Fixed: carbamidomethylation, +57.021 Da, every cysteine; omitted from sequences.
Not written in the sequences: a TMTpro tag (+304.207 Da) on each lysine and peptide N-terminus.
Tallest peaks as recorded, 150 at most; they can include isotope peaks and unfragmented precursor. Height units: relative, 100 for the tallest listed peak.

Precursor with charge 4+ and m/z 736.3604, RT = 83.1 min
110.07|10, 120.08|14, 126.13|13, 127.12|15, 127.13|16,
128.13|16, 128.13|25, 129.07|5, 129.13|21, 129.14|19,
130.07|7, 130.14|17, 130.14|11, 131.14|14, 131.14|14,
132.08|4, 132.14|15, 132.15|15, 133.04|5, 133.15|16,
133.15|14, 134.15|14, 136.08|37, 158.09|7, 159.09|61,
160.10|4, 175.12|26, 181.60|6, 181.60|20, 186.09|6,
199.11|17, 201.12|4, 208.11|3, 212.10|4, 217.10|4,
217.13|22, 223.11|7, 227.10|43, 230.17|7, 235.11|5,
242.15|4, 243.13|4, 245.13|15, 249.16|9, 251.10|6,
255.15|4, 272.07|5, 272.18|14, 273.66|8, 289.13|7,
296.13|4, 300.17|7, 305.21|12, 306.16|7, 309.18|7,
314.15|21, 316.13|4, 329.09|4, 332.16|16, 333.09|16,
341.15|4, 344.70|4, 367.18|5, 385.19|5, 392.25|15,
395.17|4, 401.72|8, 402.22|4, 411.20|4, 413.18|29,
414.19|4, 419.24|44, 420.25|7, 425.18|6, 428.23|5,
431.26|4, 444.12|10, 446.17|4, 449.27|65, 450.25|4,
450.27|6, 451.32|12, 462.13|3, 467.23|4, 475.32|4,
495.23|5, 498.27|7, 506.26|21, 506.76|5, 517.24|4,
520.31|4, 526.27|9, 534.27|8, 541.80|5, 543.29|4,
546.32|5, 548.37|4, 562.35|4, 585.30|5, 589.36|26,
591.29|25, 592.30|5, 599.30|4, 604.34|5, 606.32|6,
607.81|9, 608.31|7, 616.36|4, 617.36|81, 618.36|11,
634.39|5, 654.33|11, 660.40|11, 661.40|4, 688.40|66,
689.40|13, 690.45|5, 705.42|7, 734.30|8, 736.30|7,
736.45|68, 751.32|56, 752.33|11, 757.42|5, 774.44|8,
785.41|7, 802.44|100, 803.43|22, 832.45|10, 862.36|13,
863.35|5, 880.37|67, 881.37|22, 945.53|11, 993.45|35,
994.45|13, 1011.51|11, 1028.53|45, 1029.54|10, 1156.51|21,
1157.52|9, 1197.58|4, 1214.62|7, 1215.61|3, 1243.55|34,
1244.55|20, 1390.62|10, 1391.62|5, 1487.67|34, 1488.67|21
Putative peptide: SGPAANPEWIQPFSYLECGDLMR
Estimated confidence: 0.99
Mods: only the fixed ones | Molecular formula: C125[13C]7H197N31[15N]2O39S2 | Theoretical neutral mass: 2941.4063 Da | Share of listed intensity explained: 81% | Protein match: L-fucose kinase (Fcsk, Q7TMC8) | Location: 626-648 | Taxon: Mus musculus | Order not fixed by the main ion series: P7-E8, I10-Q11
Fragment matches: y1 175.12, y2 306.16, y3 419.24, y4 534.27, y5 591.29, y6 751.32, y7 880.37, y8 993.45, y9 1156.51, y10 1243.55, y11 1390.62, y12 1487.67, b1 392.25, b2 449.27, b3 546.32, b4 617.36, b5 688.40, b6 802.44, b8 1028.53, b9 1214.62, y1-NH3 158.09, y2-NH3 289.13, y3-NH3 402.22, y4-NH3 517.24, y6-NH3 734.30, y7-H2O 862.36, b2-H2O 431.26, b6-NH3 785.41, b8-NH3 1011.51, b9-NH3 1197.58, a4 589.36, a5 660.40, a6 774.44, internal AN 186.09, internal PE-CO 199.11, internal NP 212.10, internal FS-H2O 217.10, internal PF-CO 217.13, internal SY-CO 223.11, internal PE 227.10, internal FS 235.11, internal IQ 242.15, internal LE 243.13, internal PF 245.13, internal SY 251.10, internal WI-CO 272.18, internal WI 300.17, internal PFS-H2O 314.15, internal EW 316.13, internal PFS 332.16, internal CGD 333.09, internal NPE 341.15, internal PEW-H2O 395.17, internal PEW 413.18, internal WIQ 428.23, internal CGDL 446.17, internal ECGD 462.13, internal PFSY 495.23, internal PEWI 526.27, internal PFSYL 608.31, internal PEWIQ 654.33, imm F 120.08, imm C(cam) 133.04, imm Y 136.08, imm W 159.09, intact tag 305.21, tag reporter 126.13, tag reporter 127.12, tag reporter 127.13, tag reporter 128.13, tag reporter 128.13, tag reporter 129.13, tag reporter 129.14, tag reporter 130.14, tag reporter 130.14, tag reporter 131.14, tag reporter 131.14, tag reporter 132.14, tag reporter 132.15, tag reporter 133.15, tag reporter 133.15, tag reporter 134.15, imm W 13C 160.10, internal PEW 13C 414.19, y3 13C 420.25, b2 13C 450.27, y5 13C 592.30, b4 13C 618.36, a5 13C 661.40, b5 13C 689.40, y6 13C 752.33, y7-H2O 13C 863.35, y7 13C 881.37, y8 13C 994.45, b8 13C 1029.54, y9 13C 1157.52, b9 13C 1215.61, y10 13C 1244.55, y11 13C 1391.62, y12 13C 1488.67

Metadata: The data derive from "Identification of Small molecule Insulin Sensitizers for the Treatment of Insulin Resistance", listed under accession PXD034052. Sample origin: Mus musculus. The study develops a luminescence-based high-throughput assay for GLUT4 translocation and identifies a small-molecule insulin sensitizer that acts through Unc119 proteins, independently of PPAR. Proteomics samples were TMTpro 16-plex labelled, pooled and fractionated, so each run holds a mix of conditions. Sample conditions: multiplex: pooled TMTpro-16plex channels of mixed experimental conditions. Proteolysis: trypsin. Acquisition details: instrument Orbitrap Eclipse, fragmentation HCD.